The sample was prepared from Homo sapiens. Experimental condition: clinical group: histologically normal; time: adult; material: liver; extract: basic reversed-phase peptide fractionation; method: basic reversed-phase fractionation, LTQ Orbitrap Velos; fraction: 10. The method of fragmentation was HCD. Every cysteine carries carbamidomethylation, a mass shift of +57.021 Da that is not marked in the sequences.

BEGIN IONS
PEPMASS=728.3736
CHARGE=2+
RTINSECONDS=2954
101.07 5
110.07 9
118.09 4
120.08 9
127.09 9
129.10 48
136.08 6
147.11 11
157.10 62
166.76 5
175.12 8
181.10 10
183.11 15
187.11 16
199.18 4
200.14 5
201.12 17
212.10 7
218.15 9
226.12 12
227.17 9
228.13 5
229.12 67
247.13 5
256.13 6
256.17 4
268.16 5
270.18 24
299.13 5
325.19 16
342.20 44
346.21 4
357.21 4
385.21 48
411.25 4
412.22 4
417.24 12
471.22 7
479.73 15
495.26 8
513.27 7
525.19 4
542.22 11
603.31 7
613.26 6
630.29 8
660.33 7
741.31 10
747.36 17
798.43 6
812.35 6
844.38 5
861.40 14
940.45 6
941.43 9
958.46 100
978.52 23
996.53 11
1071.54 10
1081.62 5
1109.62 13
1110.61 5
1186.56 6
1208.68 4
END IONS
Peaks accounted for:
y1 +K: 147.11
y2 +A: 218.15
y3 +Q: 346.21
y4 +A: 417.24
y6 +GE: 603.31
y7 +G: 660.33
y8 +S: 747.36
y9 +N: 861.40
y10 +P: 958.46
y10^2: 479.73
y11 +L: 1071.54
y12 +D: 1186.56
b1 +[Carbamyl]-L: 157.10
b2 +L: 270.18
b3 +D: 385.21
y2-H2O: 200.14
y2-NH3: 201.12
y9-NH3: 844.38
y10-H2O: 940.45
y10-NH3: 941.43
y10-NH3^2: 471.22
a1: 129.10
a3: 357.21
int PN: 212.10
int LD: 229.12
int PNS: 299.13
int LPN: 325.19
int LDL: 342.20
int LPNS: 412.22
int PNSGGE: 542.22
imm Q: 101.07
Call: [Carbamyl]-LLDLPNSGGEAQAK
Chance of being right: 0.99
Chemical formula: C61H102N18O23
Precursor error: -2.7 ppm
Taxon: Homo sapiens
Residues whose order the peaks leave open: G9-E10